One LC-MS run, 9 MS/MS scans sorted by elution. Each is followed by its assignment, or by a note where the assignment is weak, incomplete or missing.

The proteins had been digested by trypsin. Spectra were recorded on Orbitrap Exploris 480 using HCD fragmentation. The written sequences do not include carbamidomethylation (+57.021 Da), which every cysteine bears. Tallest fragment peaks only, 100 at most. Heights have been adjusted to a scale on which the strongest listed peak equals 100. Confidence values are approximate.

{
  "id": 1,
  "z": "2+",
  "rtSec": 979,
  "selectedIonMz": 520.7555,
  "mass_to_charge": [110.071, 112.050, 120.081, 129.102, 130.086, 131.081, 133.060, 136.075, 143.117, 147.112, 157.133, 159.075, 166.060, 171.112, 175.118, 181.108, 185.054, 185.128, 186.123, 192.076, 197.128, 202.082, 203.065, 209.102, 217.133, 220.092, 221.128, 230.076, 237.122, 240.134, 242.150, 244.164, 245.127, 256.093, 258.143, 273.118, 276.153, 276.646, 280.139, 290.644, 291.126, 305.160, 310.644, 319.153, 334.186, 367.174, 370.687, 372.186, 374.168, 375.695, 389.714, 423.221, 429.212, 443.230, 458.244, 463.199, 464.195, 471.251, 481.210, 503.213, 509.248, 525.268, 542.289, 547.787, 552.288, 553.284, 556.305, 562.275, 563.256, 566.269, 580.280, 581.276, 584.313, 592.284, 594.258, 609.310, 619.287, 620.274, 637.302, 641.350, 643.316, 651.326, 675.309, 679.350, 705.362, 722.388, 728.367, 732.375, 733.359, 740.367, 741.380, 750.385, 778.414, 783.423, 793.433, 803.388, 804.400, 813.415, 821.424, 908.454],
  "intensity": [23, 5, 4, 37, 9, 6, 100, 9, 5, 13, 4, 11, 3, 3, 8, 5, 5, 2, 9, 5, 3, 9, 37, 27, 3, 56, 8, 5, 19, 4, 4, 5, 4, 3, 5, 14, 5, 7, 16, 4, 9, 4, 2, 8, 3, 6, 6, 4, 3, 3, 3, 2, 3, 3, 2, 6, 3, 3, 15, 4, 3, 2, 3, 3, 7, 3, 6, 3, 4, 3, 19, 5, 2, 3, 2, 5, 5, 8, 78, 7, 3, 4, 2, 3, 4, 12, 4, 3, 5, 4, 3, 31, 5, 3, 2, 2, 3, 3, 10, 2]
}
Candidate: AHASNVGIASN 99%
Elemental formula: C42H69N15O16 | Precursor mass error: -7.9 ppm | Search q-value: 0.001
Fragment ions:
133.060 → y1
637.302 → b7
220.092 → y2
203.065 → y2-NH3
750.385 → b8
209.102 → b2
110.071 → imm(H)
580.280 → b6
280.139 → b3
481.210 → b5
273.118 → y3-H2O
722.388 → a8
159.075 → int. AS
821.424 → b9
291.126 → y3
202.082 → y2-H2O
620.274 → b7-NH3
319.153 → b7++
552.288 → a6
367.174 → b4
463.199 → b5-H2O
131.081 → int. AS-CO
733.359 → b8-NH3
181.108 → a2
609.310 → a7
619.287 → b7-H2O
143.117 → int. GI-CO
157.133 → int. IA-CO
290.644 → b6++
563.256 → b6-NH3
372.186 → int. ASNV
242.150 → int. GIA
375.695 → b8++
171.112 → int. GI
804.400 → b9-NH3
562.275 → b6-H2O
732.375 → b8-H2O
542.289 → y6-H2O
793.433 → a9
310.644 → b7-NH3++
908.454 → b10
185.128 → int. IA

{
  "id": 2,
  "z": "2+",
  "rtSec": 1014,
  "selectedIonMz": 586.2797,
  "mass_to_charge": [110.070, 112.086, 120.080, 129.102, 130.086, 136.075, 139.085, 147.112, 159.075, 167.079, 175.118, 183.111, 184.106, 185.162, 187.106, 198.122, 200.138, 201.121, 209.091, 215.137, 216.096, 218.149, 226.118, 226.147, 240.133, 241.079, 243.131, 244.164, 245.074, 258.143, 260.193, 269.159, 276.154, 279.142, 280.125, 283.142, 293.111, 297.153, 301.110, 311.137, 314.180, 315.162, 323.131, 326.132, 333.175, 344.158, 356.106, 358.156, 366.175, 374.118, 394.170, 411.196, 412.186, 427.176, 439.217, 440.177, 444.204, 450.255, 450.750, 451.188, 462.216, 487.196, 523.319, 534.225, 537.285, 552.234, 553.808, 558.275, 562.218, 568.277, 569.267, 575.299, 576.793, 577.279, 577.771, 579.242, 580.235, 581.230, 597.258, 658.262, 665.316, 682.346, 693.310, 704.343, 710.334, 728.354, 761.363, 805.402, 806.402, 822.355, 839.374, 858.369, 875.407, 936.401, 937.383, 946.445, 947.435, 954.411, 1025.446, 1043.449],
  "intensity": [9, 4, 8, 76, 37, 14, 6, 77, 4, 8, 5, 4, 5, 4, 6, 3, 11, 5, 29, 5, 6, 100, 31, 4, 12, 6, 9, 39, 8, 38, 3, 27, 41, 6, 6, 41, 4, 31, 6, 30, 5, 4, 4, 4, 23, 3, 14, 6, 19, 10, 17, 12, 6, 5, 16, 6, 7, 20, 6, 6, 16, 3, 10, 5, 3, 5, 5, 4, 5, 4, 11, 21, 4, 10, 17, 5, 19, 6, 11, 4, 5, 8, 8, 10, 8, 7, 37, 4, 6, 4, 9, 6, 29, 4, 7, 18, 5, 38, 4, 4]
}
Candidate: KN[Ammonia-loss]ANGEIEDAK 75%
Fragment ions:
218.149 → y2
147.112 → y1
129.102 → y1-H2O
954.411 → b9
130.086 → y1-NH3
761.363 → y7
297.153 → b3
226.118 → b2
875.407 → y8
209.091 → b2-NH3
269.159 → a3
333.175 → y3
575.299 → y5
580.235 → b6-NH3
946.445 → y9
394.170 → b4-NH3
577.771 → p-NH3++
462.216 → y4
411.196 → b4
597.258 → b6
200.138 → y2-H2O
569.267 → a6
577.279 → p-H2O++
704.343 → y6
243.131 → int. EI
245.074 → int. ED
693.310 → b7-NH3
937.383 → b9-NH3
444.204 → y4-H2O
279.142 → b3-H2O
280.125 → b3-NH3
358.156 → int. IED
301.110 → int. NGE
451.188 → b5-NH3
215.137 → int. EI-CO
201.121 → y2-NH3
579.242 → b6-H2O
1043.449 → y10
315.162 → y3-H2O
558.275 → y5-NH3
822.355 → b8-NH3
936.401 → b9-H2O
1025.446 → b10
344.158 → y6-NH3++
198.122 → a2

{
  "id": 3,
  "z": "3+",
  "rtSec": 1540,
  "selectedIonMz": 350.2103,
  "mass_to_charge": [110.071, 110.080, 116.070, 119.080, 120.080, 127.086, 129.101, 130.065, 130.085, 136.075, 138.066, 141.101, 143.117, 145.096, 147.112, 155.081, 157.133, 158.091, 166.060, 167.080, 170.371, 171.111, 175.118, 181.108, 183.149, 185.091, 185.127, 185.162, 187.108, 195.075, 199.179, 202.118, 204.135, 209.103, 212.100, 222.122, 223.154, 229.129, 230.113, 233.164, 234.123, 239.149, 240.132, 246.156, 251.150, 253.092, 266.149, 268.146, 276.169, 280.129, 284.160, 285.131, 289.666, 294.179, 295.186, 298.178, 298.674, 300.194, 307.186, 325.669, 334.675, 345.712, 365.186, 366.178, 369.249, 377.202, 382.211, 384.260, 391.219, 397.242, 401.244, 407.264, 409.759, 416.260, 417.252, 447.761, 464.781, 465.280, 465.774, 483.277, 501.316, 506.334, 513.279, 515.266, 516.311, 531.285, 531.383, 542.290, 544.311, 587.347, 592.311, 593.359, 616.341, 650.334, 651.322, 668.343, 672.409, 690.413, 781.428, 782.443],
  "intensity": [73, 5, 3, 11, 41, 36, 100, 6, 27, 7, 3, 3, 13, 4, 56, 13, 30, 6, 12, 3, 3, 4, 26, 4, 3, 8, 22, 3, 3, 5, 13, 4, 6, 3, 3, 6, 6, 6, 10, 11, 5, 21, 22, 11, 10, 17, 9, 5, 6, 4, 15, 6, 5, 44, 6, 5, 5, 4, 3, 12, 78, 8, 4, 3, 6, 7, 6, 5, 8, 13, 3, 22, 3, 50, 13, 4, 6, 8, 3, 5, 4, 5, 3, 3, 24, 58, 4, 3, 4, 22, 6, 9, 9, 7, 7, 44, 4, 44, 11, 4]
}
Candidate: TQKPSVLFK via the M+1 peak 99%
Elemental formula: C49H82N12O13 | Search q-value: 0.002
Fragment ions:
129.101 → y1-H2O
147.112 → y1
294.179 → y2
690.413 → y6
120.080 → imm(F)
130.085 → y1-NH3
407.264 → y3
284.160 → int. PSV
397.242 → int. PSVL
230.113 → b2
593.359 → y5
266.149 → int. PSV-H2O
345.712 → y6++
465.280 → y8-NH3++
276.169 → y2-H2O
204.135 → y3++
464.781 → y8-H2O++
506.334 → y4
202.118 → a2
672.409 → y6-H2O
544.311 → int. PSVLF
542.290 → b5
409.759 → y7++
212.100 → b2-H2O
401.244 → y7-NH3++

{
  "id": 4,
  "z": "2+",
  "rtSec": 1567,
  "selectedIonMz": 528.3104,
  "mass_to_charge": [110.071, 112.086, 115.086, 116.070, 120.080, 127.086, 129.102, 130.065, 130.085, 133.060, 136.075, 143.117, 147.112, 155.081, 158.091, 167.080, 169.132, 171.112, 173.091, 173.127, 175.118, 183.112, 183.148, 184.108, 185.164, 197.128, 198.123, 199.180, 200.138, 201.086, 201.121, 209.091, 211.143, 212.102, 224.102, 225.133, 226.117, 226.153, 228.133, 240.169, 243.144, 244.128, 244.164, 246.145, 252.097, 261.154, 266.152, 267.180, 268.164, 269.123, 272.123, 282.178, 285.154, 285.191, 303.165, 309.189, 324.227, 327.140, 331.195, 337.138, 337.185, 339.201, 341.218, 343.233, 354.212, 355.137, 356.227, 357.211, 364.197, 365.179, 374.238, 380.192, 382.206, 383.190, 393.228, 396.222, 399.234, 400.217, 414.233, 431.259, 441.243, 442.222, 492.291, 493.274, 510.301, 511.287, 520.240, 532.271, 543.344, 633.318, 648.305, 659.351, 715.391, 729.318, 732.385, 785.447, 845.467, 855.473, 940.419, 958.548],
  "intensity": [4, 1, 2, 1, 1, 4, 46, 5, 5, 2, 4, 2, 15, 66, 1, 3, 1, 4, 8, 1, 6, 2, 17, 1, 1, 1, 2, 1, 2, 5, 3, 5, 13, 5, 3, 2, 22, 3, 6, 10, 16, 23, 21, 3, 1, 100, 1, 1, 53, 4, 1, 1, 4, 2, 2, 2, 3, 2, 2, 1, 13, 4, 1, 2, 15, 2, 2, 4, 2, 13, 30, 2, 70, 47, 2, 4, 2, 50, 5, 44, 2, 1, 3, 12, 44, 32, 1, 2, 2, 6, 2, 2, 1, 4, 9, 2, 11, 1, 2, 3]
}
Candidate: PLIVTSNSPK 85%
Elemental formula: C47H82N12O15 | Precursor mass error: +3.8 ppm | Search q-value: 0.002
Fragment ions:
129.102 → y1-H2O
244.164 → y2
183.148 → a2
147.112 → y1
211.143 → b2
845.467 → y8
732.385 → y7
633.318 → y6
130.085 → y1-NH3
414.233 → y8-H2O++
958.548 → y9
324.227 → b3
226.153 → y2-H2O
532.271 → y5
331.195 → y3

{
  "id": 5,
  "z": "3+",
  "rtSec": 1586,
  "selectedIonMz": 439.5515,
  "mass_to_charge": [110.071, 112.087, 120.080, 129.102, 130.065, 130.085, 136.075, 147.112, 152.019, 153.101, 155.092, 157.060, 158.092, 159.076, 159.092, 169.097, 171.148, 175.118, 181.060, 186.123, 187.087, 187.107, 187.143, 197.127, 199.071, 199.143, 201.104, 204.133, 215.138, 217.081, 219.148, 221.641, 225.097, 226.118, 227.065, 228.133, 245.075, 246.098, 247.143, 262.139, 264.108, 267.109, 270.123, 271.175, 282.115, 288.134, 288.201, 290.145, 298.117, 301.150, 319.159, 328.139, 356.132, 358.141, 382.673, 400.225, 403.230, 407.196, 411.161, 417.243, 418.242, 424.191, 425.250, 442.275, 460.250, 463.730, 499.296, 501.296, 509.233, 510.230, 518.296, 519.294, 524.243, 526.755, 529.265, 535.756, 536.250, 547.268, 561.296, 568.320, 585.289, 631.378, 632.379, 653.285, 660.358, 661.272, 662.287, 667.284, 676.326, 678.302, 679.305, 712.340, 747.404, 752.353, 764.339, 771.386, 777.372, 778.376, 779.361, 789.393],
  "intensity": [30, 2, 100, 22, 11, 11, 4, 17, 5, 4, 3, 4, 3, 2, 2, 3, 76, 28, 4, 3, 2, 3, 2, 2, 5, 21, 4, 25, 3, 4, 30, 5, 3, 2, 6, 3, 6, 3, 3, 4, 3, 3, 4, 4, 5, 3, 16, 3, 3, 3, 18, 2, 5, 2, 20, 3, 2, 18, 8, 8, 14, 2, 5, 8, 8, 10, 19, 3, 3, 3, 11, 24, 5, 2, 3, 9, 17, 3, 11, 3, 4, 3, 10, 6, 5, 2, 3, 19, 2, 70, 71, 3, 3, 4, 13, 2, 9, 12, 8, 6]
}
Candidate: FVGSHELEVN[Deamidated]GK 98%
Elemental formula: C58H89N15O20 | Precursor mass error: -6.2 ppm | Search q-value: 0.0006
Fragment ions:
120.080 → imm(F)
110.071 → imm(H)
219.148 → a2
204.133 → y2
129.102 → y1-H2O
319.159 → y3
147.112 → y1
130.085 → y1-NH3
463.730 → y8++
535.756 → y10++
411.161 → int. GSHE
789.393 → y7
660.358 → y6
282.115 → int. GSH
201.104 → y4-NH3++
585.289 → y11++
247.143 → b2
186.123 → y2-H2O
301.150 → y3-H2O
547.268 → y5
187.107 → y2-NH3
509.233 → int. HELE
264.108 → int. GSH-H2O
771.386 → y7-H2O
526.755 → y10-H2O++

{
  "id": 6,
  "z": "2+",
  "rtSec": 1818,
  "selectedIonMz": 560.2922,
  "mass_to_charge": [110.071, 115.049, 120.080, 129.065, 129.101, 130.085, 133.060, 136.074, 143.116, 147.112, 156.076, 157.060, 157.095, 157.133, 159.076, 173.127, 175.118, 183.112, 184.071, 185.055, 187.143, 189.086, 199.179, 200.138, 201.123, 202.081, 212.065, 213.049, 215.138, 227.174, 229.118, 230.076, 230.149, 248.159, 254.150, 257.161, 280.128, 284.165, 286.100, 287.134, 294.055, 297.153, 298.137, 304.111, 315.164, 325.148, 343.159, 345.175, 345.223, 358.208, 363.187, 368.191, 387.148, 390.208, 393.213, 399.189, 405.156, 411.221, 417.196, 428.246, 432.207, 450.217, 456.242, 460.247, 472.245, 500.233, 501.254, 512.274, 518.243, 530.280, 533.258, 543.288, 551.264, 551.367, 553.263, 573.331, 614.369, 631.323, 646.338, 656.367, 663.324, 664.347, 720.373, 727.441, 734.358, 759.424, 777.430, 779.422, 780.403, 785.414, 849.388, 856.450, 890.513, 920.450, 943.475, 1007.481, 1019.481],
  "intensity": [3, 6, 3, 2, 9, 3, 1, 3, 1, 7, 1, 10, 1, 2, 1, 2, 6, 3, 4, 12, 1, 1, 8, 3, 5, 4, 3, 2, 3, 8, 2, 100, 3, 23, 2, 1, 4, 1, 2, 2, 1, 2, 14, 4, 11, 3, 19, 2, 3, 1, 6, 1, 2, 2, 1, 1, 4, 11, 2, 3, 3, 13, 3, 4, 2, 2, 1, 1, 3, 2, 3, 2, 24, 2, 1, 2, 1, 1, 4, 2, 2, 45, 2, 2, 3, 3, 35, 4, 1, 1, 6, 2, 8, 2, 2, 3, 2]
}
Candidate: NN[Deamidated]IIITSDTK 50% / N[Deamidated]NIIITSDTK 45%
Same sequence; the site is what is uncertain.
Fragment ions for the first candidate:
230.076 → b2
664.347 → y6
777.430 → y7
551.264 → y5
248.159 → y2
343.159 → b3
450.217 → y4
315.164 → a3
129.101 → y1-H2O
199.179 → int. II-CO
890.513 → y8
227.174 → int. II
147.112 → y1
363.187 → y3
201.123 → int. N[Deamidated]I-CO
646.338 → y6-H2O
202.081 → a2
304.111 → int. TSD
428.246 → a4
212.065 → b2-H2O
230.149 → y2-H2O
533.258 → y5-H2O
432.207 → y4-H2O
759.424 → y7-H2O
215.138 → int. IT
130.085 → y1-NH3
325.148 → b3-H2O
456.242 → b4
229.118 → int. N[Deamidated]I
286.100 → int. TSD-H2O
417.196 → int. ITSD
213.049 → b2-NH3
345.175 → y3-H2O
189.086 → int. TS
187.143 → int. IT-CO

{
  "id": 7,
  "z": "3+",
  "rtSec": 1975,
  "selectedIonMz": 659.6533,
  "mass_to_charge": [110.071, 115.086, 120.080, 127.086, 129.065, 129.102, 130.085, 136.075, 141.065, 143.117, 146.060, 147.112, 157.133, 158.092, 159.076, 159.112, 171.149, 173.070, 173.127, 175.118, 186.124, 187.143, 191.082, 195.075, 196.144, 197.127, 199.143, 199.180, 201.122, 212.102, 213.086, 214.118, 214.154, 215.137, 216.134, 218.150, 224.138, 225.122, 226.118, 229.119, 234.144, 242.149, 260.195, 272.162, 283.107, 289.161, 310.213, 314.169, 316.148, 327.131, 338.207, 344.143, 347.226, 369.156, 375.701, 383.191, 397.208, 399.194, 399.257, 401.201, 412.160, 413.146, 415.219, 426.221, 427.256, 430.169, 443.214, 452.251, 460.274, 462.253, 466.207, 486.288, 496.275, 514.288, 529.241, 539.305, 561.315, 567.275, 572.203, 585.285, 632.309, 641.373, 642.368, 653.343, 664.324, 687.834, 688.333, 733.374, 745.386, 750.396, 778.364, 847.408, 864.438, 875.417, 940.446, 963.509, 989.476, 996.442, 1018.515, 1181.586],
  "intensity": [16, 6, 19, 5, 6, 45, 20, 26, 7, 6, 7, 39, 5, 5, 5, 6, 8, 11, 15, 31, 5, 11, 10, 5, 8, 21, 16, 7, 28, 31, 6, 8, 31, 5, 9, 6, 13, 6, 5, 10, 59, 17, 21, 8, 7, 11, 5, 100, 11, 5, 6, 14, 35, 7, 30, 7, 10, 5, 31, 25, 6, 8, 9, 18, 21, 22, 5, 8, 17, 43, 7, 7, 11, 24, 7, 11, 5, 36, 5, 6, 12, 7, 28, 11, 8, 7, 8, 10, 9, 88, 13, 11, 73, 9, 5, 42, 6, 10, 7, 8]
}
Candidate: QLIDDPNW[Dioxidation]VNPNLHNR 90%
Elemental formula: C85H129N27O28 | Precursor mass error: -6.0 ppm | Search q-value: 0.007
Fragment ions:
750.396 → y6
864.438 → y7
963.509 → y8
567.275 → b5-H2O
214.154 → a2
175.118 → y1
375.701 → y6++
430.169 → int. PNW[Dioxidation]
426.221 → y3
242.149 → b2
110.071 → imm(H)
344.143 → int. IDD
224.138 → b2-H2O
778.364 → b7-H2O
289.161 → y2
539.305 → y4
653.343 → y5
847.408 → y7-NH3
733.374 → y6-NH3
996.442 → b8-H2O
688.333 → y11-NH3++
452.251 → b4-H2O
664.324 → b6-H2O
1181.586 → y9
529.241 → int. PNW[Dioxidation]V
338.207 → b3-NH3
225.122 → b2-NH3
585.285 → b5
158.092 → y1-NH3
327.131 → int. DPN

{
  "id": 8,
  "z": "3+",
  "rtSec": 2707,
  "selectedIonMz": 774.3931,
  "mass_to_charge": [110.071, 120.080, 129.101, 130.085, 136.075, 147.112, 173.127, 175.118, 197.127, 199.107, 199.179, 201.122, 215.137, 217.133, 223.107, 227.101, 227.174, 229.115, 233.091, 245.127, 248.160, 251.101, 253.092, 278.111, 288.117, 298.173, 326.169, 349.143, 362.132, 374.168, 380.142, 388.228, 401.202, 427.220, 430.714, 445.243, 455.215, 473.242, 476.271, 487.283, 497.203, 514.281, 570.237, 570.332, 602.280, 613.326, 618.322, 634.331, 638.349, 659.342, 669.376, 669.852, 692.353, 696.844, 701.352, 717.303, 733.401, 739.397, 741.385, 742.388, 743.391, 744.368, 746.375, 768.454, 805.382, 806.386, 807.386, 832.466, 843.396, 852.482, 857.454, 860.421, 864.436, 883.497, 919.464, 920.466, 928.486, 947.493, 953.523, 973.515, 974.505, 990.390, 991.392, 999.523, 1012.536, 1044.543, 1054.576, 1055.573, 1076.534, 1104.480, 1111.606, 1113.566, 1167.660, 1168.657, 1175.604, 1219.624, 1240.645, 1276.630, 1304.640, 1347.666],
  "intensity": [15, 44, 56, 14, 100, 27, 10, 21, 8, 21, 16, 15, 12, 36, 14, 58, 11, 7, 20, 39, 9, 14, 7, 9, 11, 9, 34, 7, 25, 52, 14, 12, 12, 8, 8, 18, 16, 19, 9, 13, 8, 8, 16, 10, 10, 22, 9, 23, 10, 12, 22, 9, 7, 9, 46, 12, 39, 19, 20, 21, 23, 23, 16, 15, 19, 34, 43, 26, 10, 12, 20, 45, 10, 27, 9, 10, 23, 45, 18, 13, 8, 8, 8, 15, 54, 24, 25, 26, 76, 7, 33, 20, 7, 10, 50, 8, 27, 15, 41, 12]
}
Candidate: KINFDQNIAYNAALMHDITK via the M+1 peak 99%
Elemental formula: C103H162N28O31S | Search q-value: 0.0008
Fragment ions:
136.075 → imm(Y)
129.101 → y1-H2O
860.421 → b7
120.080 → imm(F)
147.112 → y1
1044.543 → b9
928.486 → y8
744.368 → y6
613.326 → y5
1113.566 → y10
857.454 → y7
746.375 → b6
999.523 → y9
110.071 → imm(H)
1276.630 → y11
130.085 → y1-NH3
973.515 → b8
1347.666 → y12
843.396 → b7-NH3
618.322 → b5
248.160 → y2
696.844 → b12++
476.271 → y4
430.714 → b7++

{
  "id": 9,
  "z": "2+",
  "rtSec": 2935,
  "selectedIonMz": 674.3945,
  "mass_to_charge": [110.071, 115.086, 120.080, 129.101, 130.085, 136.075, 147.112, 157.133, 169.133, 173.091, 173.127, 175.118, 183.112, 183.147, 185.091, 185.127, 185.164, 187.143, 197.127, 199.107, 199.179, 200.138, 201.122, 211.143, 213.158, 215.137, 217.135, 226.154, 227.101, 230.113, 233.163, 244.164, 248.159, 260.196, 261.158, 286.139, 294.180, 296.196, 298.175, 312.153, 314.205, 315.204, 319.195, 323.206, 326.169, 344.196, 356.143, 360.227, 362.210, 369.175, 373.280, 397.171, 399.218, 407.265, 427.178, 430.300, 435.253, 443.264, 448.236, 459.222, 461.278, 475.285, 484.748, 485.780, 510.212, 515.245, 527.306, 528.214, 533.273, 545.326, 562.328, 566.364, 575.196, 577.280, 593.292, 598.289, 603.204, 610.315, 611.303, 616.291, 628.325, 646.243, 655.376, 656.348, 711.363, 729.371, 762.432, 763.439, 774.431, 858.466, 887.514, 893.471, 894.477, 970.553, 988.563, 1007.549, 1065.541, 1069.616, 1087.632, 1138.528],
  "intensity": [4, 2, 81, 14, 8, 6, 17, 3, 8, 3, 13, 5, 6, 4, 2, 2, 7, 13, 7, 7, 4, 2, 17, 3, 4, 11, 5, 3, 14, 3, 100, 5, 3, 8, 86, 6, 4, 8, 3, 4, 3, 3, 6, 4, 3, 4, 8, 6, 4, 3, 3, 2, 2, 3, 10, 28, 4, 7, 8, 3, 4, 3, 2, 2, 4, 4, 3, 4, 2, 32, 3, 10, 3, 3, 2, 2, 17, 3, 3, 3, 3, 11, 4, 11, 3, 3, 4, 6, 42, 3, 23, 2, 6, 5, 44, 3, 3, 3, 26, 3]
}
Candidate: FLVTLTQN[Deamidated]GLIK 99%
Elemental formula: C63H106N14O18 | Precursor mass error: -4.8 ppm | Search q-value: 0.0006
Fragment ions:
233.163 → a2
261.158 → b2
120.080 → imm(F)
988.563 → y9
774.431 → y7
545.326 → y5
430.300 → y4
1087.632 → y10
887.514 → y8
201.122 → int. VT
147.112 → y1
129.101 → y1-H2O
173.127 → int. VT-CO
187.143 → int. TL-CO
215.137 → int. TL
130.085 → y1-NH3
260.196 → y2
296.196 → int. LVT-H2O
443.264 → b4-H2O
197.127 → int. TL-H2O
185.164 → int. LV-CO
360.227 → b3
286.139 → int. N[Deamidated]GL
183.112 → int. VT-H2O
970.553 → y9-H2O
213.158 → int. LV
461.278 → b4
435.253 → y8-H2O++
230.113 → int. TQ
1069.616 → y10-H2O
373.280 → y3
314.205 → int. LVT
485.780 → y9-H2O++